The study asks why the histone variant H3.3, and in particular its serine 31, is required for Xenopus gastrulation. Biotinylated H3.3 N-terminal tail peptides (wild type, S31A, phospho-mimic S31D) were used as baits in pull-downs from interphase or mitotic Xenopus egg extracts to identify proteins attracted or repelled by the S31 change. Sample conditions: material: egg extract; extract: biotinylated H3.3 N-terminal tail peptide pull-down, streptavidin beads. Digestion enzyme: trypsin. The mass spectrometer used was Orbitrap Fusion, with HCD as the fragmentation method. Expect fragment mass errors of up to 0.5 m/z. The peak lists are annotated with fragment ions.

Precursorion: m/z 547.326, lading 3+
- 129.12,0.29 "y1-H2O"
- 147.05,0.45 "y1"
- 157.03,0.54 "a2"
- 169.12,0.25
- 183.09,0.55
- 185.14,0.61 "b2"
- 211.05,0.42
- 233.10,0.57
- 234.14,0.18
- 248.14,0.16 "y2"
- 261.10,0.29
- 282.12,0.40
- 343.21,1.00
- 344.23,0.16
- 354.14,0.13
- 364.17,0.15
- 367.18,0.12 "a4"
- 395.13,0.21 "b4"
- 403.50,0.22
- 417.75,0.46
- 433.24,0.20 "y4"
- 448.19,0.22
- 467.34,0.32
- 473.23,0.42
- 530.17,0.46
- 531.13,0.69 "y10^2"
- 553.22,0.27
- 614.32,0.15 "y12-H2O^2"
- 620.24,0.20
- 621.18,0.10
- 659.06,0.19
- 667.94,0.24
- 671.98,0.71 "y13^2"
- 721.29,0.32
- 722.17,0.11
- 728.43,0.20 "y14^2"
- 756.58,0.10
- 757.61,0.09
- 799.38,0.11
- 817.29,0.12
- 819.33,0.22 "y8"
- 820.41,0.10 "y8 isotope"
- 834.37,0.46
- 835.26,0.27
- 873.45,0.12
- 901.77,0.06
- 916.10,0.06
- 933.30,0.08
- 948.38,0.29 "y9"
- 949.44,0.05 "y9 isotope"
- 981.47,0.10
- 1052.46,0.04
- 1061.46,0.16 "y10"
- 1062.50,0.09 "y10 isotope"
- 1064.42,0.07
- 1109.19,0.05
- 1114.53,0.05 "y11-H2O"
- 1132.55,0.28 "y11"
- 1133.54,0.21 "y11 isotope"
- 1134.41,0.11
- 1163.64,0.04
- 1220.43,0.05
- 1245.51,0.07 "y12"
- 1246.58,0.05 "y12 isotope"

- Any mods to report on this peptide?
  None to report.

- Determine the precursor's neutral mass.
  (m/z − 1.00728) × 3 = 1638.956 Da.

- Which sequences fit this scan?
  ALIPLALEGTDIGKTK - 99%

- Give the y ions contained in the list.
  y1, y2, y4, y8, y9, y10, y11, y12, y13 and y14.

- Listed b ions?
  b2 and b4.

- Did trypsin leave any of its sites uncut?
  It contains 1, located after K14.

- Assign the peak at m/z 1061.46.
  m/z 1061.46 = y10; the last 10 residues (LEGTDIGKTK), charge 1+.